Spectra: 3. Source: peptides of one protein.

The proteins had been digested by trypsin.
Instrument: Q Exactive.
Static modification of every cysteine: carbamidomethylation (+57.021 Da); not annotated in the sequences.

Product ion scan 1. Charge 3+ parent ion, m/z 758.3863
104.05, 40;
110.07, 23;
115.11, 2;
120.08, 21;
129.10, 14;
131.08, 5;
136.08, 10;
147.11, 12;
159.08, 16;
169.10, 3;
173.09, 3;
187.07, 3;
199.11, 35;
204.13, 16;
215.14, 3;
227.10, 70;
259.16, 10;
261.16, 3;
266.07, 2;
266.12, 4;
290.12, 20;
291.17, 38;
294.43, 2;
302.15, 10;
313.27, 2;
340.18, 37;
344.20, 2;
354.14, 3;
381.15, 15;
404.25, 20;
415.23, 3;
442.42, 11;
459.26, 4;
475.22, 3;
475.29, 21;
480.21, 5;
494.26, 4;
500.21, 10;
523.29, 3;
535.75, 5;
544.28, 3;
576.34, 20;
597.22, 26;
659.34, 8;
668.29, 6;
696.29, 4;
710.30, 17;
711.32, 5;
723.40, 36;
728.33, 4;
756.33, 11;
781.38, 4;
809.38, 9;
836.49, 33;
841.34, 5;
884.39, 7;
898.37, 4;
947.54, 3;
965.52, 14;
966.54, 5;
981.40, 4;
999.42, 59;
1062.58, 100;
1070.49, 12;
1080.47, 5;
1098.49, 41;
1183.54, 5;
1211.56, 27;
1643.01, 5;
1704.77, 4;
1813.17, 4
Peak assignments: 147.11 -> y1 +K | 204.13 -> y2 +G | 291.17 -> y3 +S | 404.25 -> y4 +L | 475.29 -> y5 +A | 576.34 -> y6 +T | 723.40 -> y7 +F | 836.49 -> y8 +L | 965.52 -> y9 +E | 1062.58 -> y10 +P | 159.08 -> b2 +TG | 290.12 -> b3 +M | 756.33 -> b7 | 884.39 -> b8 +Q | 999.42 -> b9 +D | 500.21 -> b9 2+ | 1098.49 -> b10 +V | 1211.56 -> b11 +L | 129.10 -> y1-H2O | 523.29 -> y10-NH3 2+ | 981.40 -> b9-H2O | 1080.47 -> b10-H2O | 131.08 -> a2 | 728.33 -> a7 | 1070.49 -> a10 | 173.09 -> int(TA) | 199.11 -> int(PE-CO) | 227.10 -> int(PE) | 261.16 -> int(LF) | 266.12 -> int(HQ) | 340.18 -> int(LPE) | 354.14 -> int(SEH) | 381.15 -> int(HQD) | 480.21 -> int(HQDV) | 659.34 -> int(PELFTA) | 110.07 -> imm H | 120.08 -> imm F
Peptide candidates:
#1 TGMLSEHQDVLPELFTALSGK (prob. 0.99)

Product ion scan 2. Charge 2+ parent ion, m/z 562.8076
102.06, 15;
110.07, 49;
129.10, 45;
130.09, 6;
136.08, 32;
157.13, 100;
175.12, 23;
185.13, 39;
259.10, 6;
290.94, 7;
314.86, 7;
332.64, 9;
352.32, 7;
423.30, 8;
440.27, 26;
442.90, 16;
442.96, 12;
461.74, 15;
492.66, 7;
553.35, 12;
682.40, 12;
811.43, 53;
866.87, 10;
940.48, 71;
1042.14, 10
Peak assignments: 175.12 -> y1 +R | 440.27 -> y3 +HK | 553.35 -> y4 +L | 682.40 -> y5 +E | 811.43 -> y6 +E | 940.48 -> y7 +E | 185.13 -> b2 +AL | 461.74 -> y7-H2O 2+ | 157.13 -> a2 | 102.06 -> imm E | 110.07 -> imm H
Peptide candidates:
#1 ALEEELHKR (prob. 0.99)

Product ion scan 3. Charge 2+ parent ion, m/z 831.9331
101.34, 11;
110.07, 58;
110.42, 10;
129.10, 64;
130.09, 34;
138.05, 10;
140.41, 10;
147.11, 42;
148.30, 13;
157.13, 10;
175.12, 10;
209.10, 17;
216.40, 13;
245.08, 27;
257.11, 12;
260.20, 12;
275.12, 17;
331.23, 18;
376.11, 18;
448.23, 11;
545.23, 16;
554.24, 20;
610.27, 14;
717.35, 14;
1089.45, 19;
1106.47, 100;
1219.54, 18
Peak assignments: 147.11 -> y1 +K | 260.20 -> y2 +L | 331.23 -> y3 +A | 245.08 -> b2 +ED | 376.11 -> b3 +M | 1106.47 -> b10 | 1219.54 -> b11 +I | 610.27 -> b11 2+ | 129.10 -> y1-H2O | 130.09 -> y1-NH3 | 209.10 -> int(HA) | 275.12 -> int(HH) | 110.07 -> imm H
Peptide candidates:
#1 EDMSVQHHAAILALK (prob. 0.99)

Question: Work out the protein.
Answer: Selenium-dependent molybdenum hydroxylase 1 (HMPREF9195_00863, A0AA87NTT9, Treponema medium).

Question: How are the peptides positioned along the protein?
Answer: EDMSVQHHAAILALK (411-425), ALEEELHKR (690-698), TGMLSEHQDVLPELFTALSGK (701-721).

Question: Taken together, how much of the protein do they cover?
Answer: The coverage comes to 45 of 882 residues, or 5%.